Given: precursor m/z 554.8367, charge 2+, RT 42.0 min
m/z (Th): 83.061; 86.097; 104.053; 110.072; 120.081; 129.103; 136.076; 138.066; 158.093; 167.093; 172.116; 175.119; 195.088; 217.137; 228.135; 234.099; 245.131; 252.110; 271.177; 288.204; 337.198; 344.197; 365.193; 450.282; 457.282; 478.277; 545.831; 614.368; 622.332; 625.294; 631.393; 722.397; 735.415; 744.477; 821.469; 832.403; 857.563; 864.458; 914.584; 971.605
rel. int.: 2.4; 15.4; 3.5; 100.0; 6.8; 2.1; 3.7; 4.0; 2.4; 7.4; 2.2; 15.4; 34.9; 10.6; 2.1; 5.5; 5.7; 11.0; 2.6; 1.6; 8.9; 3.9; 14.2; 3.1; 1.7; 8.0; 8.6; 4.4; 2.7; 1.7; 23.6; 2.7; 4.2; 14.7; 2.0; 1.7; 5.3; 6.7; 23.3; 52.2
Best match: HGGILPFVLR - firm
PTMs: none | Chemical formula: C53H85N15O11 | Intensity explained: 89% | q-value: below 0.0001 | Measured neutral mass: 1107.659 Da | Order not shown by the fragments: P6-F7
Interpreted peaks:
y1 175.119
y2 288.204
y5 631.393
y6 744.477
y7 857.563
y8 914.584
y9 971.605
b2 195.088
b3 252.110
b4 365.193
b5 478.277
b7 722.397
b8 821.469
y1-NH3 158.093
y2-NH3 271.177
y5-NH3 614.368
b3-H2O 234.099
a2 167.093
a4 337.198
a5 450.282
p-H2O^2 545.831
internal GGI 228.135
internal PF 245.131
internal PFV 344.197
internal LPFV 457.282
L/I immonium 86.097
H immonium 110.072
F immonium 120.081

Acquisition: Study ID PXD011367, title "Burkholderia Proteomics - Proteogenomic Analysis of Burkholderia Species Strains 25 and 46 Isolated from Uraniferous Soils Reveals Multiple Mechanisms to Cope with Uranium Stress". The sample analysed here came from Burkholderia sp. H5.7(2011). Experimental condition: strain: SRS-46; genome: SAMN08567954; material: cells; treatment: untreated (no uranium); dose: 0 µM uranium; time: 1 day; medium: 4 M medium with 0.04% yeast extract. Proteins were proteolysed with trypsin. Mass spectrometer: Q Exactive.